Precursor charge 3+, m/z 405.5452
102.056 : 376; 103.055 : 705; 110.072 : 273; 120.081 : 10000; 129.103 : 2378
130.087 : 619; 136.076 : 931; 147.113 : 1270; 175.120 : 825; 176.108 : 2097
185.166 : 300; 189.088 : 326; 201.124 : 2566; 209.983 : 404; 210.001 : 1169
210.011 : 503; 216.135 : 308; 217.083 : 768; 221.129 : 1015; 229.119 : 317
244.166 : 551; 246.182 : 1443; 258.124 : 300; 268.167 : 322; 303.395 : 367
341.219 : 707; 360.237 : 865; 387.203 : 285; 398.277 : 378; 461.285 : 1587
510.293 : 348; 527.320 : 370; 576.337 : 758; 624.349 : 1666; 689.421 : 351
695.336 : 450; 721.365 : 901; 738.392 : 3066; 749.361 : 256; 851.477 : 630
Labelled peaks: y1 +R 175.120, y3 +GK 360.237, y4 +T 461.285, y5 +Y 624.349, y6 +N 738.392, y7 +I 851.477, y6-NH3 721.365, a2 221.129, internal TD-CO 189.088, internal DI-CO 201.124, internal TD 217.083, internal DI 229.119, immonium F 120.081, immonium Y 136.076
Assignment: FTDINYTGKR
ID confidence: confident, 99%
Molecular formula: C54H83N15O17; Calculated monoisotopic mass: 1213.6091 Da; Intensity explained: 60%; Cleavages seen: 6 of 9; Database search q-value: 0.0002; Order not shown by the fragments: F1-D3, G8-K9
Probably mixed in: KGVLEISKDVK, charge 3, m/z 405.92; its peaks: y1 147.113, y2 246.182, b4 398.277, b5 527.320, y5 576.337, y6 689.421

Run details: This sample is of Drosophila melanogaster origin. Digestion enzyme: trypsin. The peptide ions were fragmented by HCD.